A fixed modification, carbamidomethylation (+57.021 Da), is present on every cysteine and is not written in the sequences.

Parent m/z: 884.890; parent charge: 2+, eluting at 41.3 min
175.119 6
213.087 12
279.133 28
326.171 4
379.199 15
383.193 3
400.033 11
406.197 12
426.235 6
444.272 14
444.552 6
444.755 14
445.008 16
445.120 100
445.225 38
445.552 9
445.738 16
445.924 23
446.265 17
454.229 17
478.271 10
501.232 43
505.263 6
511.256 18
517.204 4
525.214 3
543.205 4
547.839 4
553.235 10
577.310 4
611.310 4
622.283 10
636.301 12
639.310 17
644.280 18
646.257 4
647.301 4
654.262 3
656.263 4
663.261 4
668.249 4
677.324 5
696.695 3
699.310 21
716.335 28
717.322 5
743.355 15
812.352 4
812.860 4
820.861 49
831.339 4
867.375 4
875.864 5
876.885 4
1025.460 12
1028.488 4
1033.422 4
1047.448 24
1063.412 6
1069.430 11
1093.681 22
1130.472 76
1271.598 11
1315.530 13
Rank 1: GAPDLGQPSDDPNSGGER [90%]
Modifications: none
Calculated monoisotopic mass: 1767.7660 Da
Bonds covered: 7 of 17
Source protein: Inhibitory synaptic factor 1 (Insyn1, B0BN13)
Position in protein: 5-22
Observed mass: 1767.765 Da
Peaks accounted for:
y1 175.119
PDL internal 326.171
PDLG internal 383.193
a5 426.235
b5 454.229
b6 511.256
y10^2 517.204
b7-NH3 622.283
b7 639.310
y7-NH3 699.310
y7 716.335
y16-NH3^2 812.352
y16-NH3^2 iso1 812.860
y16^2 820.861
y10 1033.422
y11 1130.472
y13 1315.530

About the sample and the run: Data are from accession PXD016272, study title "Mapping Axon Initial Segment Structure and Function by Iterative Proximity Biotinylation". Species sampled: Rattus norvegicus. The sample: strain: Sprague-Dawley; material: primary hippocampal neurons; extract: streptavidin pull-down of biotinylated proteins. The enzyme used for digestion was trypsin. Fragmentation technique: HCD.